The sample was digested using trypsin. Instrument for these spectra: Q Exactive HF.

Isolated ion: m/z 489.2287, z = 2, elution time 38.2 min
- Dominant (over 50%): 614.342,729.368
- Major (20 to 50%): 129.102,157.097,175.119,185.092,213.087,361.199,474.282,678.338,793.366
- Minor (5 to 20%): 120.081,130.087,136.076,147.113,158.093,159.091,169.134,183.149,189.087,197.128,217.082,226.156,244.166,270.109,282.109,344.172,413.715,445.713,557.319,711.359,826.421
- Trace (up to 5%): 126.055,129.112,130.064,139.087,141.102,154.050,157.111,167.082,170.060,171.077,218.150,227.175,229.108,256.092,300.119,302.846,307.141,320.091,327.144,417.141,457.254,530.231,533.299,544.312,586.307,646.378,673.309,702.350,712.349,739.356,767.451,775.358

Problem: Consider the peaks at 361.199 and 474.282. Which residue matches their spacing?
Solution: The gap amounts to 113.083; the matching residue is leucine or isoleucine (L/I) at residue mass 113.084.

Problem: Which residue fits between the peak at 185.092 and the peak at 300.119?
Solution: Gap of 115.027 observed, consistent with residue mass 115.027 for aspartate (D).

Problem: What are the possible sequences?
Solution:
1. SPDGM(+15.99)IWR	99%

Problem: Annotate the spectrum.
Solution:
m/z 175.119: y1 +R
m/z 361.199: y2 +W
m/z 474.282: y3 +I
m/z 678.338: y5 +GM(+15.99)
m/z 793.366: y6 +D
m/z 445.713: y7²⁺ +P
m/z 185.092: b2 +SP
m/z 300.119: b3 +D
m/z 158.093: y1-NH3
m/z 344.172: y2-NH3
m/z 457.254: y3-NH3
m/z 557.319: y4-CH4SO
m/z 614.342: y5-CH4SO
m/z 729.368: y6-CH4SO
m/z 775.358: y6-H2O
m/z 826.421: y7-CH4SO
m/z 413.715: y7-CH4SO²⁺
m/z 167.082: b2-H2O
m/z 282.109: b3-H2O
m/z 157.097: a2
m/z 270.109: internal PDG
m/z 320.091: internal DGM(+15.99)
m/z 417.141: internal PDGM(+15.99)
m/z 530.231: internal PDGM(+15.99)I
m/z 129.112: R immonium
m/z 159.091: W immonium

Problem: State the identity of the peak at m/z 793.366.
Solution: m/z 793.366 = y6; the last 6 residues (DGMIWR), charge 1+.

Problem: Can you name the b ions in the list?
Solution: b2 and b3.